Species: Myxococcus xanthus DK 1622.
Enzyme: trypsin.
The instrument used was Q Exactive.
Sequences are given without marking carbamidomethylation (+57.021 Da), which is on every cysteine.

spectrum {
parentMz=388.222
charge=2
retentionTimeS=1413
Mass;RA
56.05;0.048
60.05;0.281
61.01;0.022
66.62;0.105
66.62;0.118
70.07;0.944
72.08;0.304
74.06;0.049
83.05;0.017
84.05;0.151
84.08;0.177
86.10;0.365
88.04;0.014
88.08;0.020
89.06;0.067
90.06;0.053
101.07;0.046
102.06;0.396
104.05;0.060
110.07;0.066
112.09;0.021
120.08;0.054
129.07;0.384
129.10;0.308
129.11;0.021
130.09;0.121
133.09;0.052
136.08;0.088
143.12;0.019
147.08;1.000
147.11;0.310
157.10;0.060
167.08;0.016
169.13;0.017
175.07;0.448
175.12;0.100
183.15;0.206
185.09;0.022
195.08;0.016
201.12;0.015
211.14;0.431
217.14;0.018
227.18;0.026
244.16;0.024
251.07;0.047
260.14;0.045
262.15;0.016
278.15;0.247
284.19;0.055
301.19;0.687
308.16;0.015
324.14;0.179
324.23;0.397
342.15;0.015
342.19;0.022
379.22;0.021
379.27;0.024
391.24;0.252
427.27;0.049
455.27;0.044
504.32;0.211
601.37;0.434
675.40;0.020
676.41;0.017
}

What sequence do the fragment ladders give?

In neutral form, the 2+ precursor at m/z 388.222 has a mass of 774.429 Da.

y-ion series, C-terminus onward, starting at 19.018 (water plus a proton):
y1 147.11: +128.09 = K
y2 278.15: +131.04 = M
y3 391.24: +113.09 = L/I
y4 504.32: +113.08 = L/I
y5 601.37: +97.05 = P
The gap from the last y ion to the whole peptide (MH+) is 174.07, which corresponds to a gap consistent with S + S

The steps fix {174.07}PLLMK, where a mass stands for residues that they leave open. L stands for leucine or isoleucine, which have the same mass.

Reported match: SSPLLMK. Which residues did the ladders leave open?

The gap of 174.07 is SS, calculated 174.064.
Calculated mass 774.431 Da; observed 774.429 Da.

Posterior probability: 0.99
Assigned peaks: a2 147.08 | imm(P) 70.07 | y5(2+) 301.19 | b2 175.07 | y5 601.37 | internal PL 211.14 | internal PLL 324.23 | imm(L/I) 86.10 | y1 147.11 | y1-18 129.10 | a1 60.05 | y3 391.24 | y2 278.15 | y4 504.32 | internal PL-28 183.15 | imm(K-17) 84.08 | y1-17 130.09 | imm(M) 104.05 | internal SP-28 157.10 | y2-18 260.14 | internal PLLM 455.27 | internal LL 227.18 | internal SP 185.09 | p-18(2+) 379.22 | internal SP-18 167.08